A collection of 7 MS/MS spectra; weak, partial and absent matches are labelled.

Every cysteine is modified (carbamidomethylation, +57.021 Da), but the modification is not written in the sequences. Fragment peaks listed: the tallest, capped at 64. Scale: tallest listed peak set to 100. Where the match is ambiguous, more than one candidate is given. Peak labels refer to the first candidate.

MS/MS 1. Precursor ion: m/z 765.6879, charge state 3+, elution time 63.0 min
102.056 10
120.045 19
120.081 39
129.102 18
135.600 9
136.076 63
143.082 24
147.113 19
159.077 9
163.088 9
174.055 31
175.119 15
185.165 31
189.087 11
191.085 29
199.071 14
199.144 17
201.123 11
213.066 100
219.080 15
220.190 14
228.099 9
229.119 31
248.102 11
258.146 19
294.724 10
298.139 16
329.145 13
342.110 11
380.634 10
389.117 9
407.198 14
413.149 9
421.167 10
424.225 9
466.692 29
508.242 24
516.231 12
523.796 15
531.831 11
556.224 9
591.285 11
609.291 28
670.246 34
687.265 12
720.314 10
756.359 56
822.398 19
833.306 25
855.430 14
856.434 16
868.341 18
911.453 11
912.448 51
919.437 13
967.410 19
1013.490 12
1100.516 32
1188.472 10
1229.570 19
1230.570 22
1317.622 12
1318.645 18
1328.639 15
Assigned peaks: 147.113 is y1+ +K, 407.198 is y3+ +ME, 508.242 is y4+ +T, 609.291 is y5+ +T, 756.359 is y6+ +F, 855.430 is y7+ +V, 912.448 is y8+ +G, 1013.490 is y9+ +T, 1100.516 is y10+ +S, 1229.570 is y11+ +E, 1328.639 is y12+ +V, 248.102 is b2+ +W(+3.99)G, 868.341 is b8+, 967.410 is b9+ +V, 129.102 is y1-H2O+, 258.146 is y2-H2O+, 591.285 is y5-H2O+, 687.265 is b7-H2O+, 163.088 is a1+, 329.145 is int(EAGA), 102.056 is E immonium, 120.081 is F immonium, 136.076 is Y immonium, 1230.570 is y11+ iso1
Proposed sequence: W(+3.99)GEAGAEYVVESTGVFTTMEK
Reliability: 0.90
Formula: C101H151N23O36S
Intensity explained: 43%
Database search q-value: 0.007

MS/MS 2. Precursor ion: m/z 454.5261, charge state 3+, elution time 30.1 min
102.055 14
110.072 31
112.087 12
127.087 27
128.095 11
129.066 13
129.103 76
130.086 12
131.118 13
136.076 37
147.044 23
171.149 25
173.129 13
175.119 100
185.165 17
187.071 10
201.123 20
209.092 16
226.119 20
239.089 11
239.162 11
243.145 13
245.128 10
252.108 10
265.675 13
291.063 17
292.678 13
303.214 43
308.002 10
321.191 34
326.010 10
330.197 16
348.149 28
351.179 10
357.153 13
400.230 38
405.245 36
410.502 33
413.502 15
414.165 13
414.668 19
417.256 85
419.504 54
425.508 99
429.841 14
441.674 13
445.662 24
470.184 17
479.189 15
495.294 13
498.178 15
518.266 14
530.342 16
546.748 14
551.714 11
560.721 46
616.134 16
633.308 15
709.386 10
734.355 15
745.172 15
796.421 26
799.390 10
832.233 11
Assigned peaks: 175.119 is y1+ +R, 303.214 is y2+ +K, 417.256 is y3+ +N, 530.342 is y4+ +I, 265.675 is y4++, 330.197 is y5++ +E, 414.165 is y6++ +D(+52.91), 243.145 is b2+ +NK, 832.233 is b6+, 400.230 is y3-NH3+, 321.191 is y5-H2O++, 226.119 is b2-NH3+, 102.055 is E immonium, 112.087 is R-NH3 immonium, 136.076 is Y immonium
Proposed sequence: NKYEDEINKR plus an iron(III) ion in place of three protons (+52.911 Da), site not determined
Reliability: 0.90

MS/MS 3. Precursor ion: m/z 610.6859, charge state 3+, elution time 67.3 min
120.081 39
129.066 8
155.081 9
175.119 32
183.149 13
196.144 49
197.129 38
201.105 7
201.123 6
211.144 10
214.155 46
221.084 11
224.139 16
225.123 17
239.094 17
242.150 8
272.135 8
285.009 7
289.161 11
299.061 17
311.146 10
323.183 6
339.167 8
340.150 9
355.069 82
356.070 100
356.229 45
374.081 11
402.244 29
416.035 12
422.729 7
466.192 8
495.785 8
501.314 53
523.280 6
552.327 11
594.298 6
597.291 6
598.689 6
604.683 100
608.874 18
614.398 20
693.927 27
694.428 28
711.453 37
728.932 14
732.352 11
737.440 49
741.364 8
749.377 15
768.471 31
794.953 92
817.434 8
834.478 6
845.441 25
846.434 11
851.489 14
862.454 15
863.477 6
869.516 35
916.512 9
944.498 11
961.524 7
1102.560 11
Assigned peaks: nothing assigned
Proposed sequence: no peptide assigned

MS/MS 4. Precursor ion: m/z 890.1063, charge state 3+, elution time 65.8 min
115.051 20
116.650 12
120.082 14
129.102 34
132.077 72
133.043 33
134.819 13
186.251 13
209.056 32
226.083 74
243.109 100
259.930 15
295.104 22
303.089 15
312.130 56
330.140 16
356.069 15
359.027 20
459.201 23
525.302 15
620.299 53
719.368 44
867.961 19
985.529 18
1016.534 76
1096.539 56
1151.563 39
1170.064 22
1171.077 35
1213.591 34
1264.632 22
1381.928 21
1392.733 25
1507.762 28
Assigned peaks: 620.299 is y5+, 719.368 is y6+ +V, 1151.563 is y9+ +W(+31.99)TL, 1264.632 is y10+ +L, 1392.733 is y11+ +K, 1507.762 is y12+ +D, 867.961 is y14++ +NL, 1016.534 is y17++ +PTV, 1096.539 is y18++ +C, 1170.064 is y19++ +F, 1213.591 is y20++ +S, 243.109 is b2+ +NQ, 330.140 is b3+ +S, 226.083 is b2-NH3+, 312.130 is b3-H2O+, 459.201 is b4-H2O+, 525.302 is int(PTVNL), 120.082 is F immonium, 133.043 is C(cam) immonium
Proposed sequence: NQSFCPTVNLDKLW(+31.99)TLVSEQTR
Reliability: 0.85
Alternative assignments: other (confidence 0.15)
Formula: C115H182N32O39S
Intensity explained: 68%
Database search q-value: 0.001

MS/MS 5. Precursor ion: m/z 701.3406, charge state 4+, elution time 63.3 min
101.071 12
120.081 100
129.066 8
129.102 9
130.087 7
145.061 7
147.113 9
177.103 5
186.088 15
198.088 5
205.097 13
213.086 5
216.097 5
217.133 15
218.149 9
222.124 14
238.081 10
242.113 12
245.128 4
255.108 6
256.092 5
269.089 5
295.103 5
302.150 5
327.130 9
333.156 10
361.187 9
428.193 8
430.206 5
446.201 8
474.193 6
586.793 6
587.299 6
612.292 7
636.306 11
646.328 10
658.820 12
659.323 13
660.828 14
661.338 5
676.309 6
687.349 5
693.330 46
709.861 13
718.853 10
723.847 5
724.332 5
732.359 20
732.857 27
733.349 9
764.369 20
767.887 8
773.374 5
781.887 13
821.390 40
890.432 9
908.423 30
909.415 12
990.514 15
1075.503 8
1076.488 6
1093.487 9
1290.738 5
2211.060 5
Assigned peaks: 147.113 is y1+ +K, 218.149 is y2+ +A, 636.306 is y5+ +NNW(+3.99), 693.330 is y6+ +G, 764.369 is y7+ +A, 821.390 is y8+ +G, 908.423 is y9+ +S, 1093.487 is y11+ +GQ, 145.061 is b2+ +SG, 242.113 is b3+ +P, 446.201 is b5+ +FG, 687.349 is b7+ +QI, 990.514 is b9+ +FR, 658.820 is b12++ +PDN, 732.359 is b13++ +F, 781.887 is b14++ +V, 129.102 is y1-H2O+, 130.087 is y1-NH3+, 676.309 is y6-NH3+, 1075.503 is y11-H2O+, 1076.488 is y11-NH3+, 2211.060 is y20-H2O+, 428.193 is b5-H2O+, 723.847 is b13-NH3++, 773.374 is b14-NH3++, 129.066 is int(GA), 177.103 is int(FG-CO), 186.088 is int(GQ), 198.088 is int(QS-H2O), 205.097 is int(FG), 213.086 is int(PD), 216.097 is int(QS), 217.133 is int(PF-CO), 245.128 is int(PF), 302.150 is int(GPF), 327.130 is int(PDN), 333.156 is int(FGQ), 361.187 is int(NFV), 430.206 is int(PFGQ), 101.071 is Q immonium, 120.081 is F immonium, 659.323 is b12++ iso1, 732.857 is b13++ iso1
Proposed sequence: SGPFGQIFRPDNFVFGQSGAGNNW(+3.99)AK
Reliability: 0.85
Alternative assignments: other (confidence 0.15)
Formula: C127H180N36O37
Intensity explained: 77%
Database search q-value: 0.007

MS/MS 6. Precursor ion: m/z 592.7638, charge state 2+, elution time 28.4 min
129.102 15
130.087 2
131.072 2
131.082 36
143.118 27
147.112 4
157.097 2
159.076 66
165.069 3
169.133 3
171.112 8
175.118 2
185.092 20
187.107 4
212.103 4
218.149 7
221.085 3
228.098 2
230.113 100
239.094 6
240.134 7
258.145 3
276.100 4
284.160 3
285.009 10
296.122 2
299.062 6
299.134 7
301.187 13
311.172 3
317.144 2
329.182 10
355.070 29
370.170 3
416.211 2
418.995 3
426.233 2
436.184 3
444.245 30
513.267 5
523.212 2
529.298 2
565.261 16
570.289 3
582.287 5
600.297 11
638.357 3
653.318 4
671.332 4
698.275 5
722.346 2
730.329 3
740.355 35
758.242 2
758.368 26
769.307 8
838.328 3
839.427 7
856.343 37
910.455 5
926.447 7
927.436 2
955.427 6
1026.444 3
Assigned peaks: 147.112 is y1+ +K, 218.149 is y2+ +A, 444.245 is y4+ +PE, 698.275 is y6+ +SS(+79.97), 769.307 is y7+ +A, 856.343 is y8+ +S, 1026.444 is y10+ +AV, 159.076 is b2+ +SA, 230.113 is b3+ +A, 329.182 is b4+ +V, 416.211 is b5+ +S, 838.328 is b9+, 129.102 is y1-H2O+, 130.087 is y1-NH3+, 426.233 is y4-H2O+, 513.267 is y5-H3PO4+, 600.297 is y6-H3PO4+, 671.332 is y7-H3PO4+, 758.368 is y8-H3PO4+, 212.103 is b3-H2O+, 311.172 is b4-H2O+, 740.355 is b9-H3PO4+, 131.082 is a2+, 301.187 is a4+, 143.118 is int(AV-CO), 171.112 is int(AV), 187.107 is int(VS), 240.134 is int(AVS-H2O), 258.145 is int(AVS)
Proposed sequence: SAAVSASS(+79.97)PEAK
Reliability: 0.90
Alternative assignments: SAAVSAS(+79.97)SPEAK (confidence 0.05)
Formula: C45H78N13O22P
Intensity explained: 72%
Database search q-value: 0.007

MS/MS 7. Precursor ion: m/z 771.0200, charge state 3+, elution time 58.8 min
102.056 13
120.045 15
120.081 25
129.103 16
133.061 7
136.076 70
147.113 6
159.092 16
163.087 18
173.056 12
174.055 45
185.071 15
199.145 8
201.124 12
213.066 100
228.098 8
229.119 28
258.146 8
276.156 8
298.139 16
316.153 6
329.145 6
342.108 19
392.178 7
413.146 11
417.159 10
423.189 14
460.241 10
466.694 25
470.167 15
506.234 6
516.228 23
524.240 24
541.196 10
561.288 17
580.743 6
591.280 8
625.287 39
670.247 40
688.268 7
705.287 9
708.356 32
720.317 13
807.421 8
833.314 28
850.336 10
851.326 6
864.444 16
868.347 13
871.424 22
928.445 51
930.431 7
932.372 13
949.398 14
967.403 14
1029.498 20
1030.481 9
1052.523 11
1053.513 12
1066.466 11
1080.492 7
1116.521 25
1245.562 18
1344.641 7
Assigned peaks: 147.113 is y1+ +K, 276.156 is y2+ +E, 423.189 is y3+ +M(+15.99), 524.240 is y4+ +T, 625.287 is y5+ +T, 871.424 is y7+ +VF, 928.445 is y8+ +G, 1029.498 is y9+ +T, 1116.521 is y10+ +S, 1245.562 is y11+ +E, 1344.641 is y12+ +V, 705.287 is b7+, 868.347 is b8+ +Y, 967.403 is b9+ +V, 129.103 is y1-H2O+, 258.146 is y2-H2O+, 460.241 is y4-CH4SO+, 506.234 is y4-H2O+, 561.288 is y5-CH4SO+, 708.356 is y6-CH4SO+, 807.421 is y7-CH4SO+, 864.444 is y8-CH4SO+, 1052.523 is y10-CH4SO+, 850.336 is b8-H2O+, 949.398 is b9-H2O+, 163.087 is a1+, 298.139 is int(VES-H2O), 316.153 is int(VES), 329.145 is int(EAGA), 102.056 is E immonium, 120.081 is F immonium, 136.076 is Y immonium, 159.092 is W immonium
Proposed sequence: W(+3.99)GEAGAEYVVESTGVFTTM(+15.99)EK
Reliability: 0.90
Formula: C101H151N23O37S
Intensity explained: 52%
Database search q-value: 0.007

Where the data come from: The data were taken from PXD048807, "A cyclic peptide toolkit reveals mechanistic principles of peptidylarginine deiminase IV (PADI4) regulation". The material is from Mus musculus. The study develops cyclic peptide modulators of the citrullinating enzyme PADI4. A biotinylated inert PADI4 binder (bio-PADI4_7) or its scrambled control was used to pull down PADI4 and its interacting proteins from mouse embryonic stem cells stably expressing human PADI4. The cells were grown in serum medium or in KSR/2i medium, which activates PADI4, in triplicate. Streptavidin pull-down with biotinylated peptides, short SDS-PAGE run, in-gel reduction/alkylation and trypsin digestion; nanoLC C18 60 min gradient, Q Exactive Plus DDA top20; Proteome Discoverer label-free quantification. The digest was prepared with trypsin. Note that fragmentation was by HCD.